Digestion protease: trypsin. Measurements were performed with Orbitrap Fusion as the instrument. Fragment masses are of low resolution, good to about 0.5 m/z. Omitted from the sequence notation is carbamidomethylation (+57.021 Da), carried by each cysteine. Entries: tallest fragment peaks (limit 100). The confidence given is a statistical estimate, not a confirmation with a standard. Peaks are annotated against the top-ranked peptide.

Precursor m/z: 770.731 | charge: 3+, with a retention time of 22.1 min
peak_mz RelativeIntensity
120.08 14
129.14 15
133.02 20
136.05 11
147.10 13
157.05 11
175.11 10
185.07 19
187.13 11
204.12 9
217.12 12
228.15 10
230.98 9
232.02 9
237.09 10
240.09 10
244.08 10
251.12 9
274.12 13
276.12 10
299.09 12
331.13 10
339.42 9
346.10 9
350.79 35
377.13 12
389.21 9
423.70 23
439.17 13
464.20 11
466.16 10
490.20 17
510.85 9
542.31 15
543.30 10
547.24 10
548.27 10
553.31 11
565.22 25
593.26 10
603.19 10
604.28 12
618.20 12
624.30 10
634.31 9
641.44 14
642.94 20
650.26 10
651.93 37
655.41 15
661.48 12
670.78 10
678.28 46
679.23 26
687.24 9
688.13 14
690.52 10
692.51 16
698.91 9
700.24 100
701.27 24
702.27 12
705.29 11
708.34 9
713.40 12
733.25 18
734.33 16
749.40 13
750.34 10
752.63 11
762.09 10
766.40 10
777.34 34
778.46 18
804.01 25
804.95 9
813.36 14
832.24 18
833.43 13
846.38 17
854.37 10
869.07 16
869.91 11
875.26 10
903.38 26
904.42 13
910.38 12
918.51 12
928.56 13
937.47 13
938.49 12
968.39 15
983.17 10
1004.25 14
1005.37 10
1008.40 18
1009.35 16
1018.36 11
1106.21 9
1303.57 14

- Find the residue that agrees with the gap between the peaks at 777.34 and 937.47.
  gap=160.13; residue=cysteine (C) with carbamidomethylation; residue mass=160.03

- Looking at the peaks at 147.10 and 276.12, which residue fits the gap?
  Observed 129.02, residue mass 129.04, matched to glutamate (E).

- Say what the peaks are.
  147.10 is y1+, 251.12 is b2+, 276.12 is y2+, 377.13 is y3+, 389.21 is b8++, 466.16 is b5+, 490.20 is y4+, 547.24 is b6-H2O+, 553.31 is b11++, 565.22 is b6+, 603.19 is y11++, 618.20 is y5+, 650.26 is a7+, 651.93 is y12++, 678.28 is b7+, 679.23 is b7+ 13C, 687.24 is y13++, 733.25 is y6+, 749.40 is a8+, 777.34 is b8+, 778.46 is b8+ 13C, 903.38 is y8+, 904.42 is y8+ 13C, 937.47 is b9+, 1008.40 is b10+

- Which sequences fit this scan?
  LHGGTVLVCAPSNTAVDQLTEK
Probability correct: 99%

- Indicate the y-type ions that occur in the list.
  y1, y2, y3, y4, y5, y6, y8, y11, y12 and y13.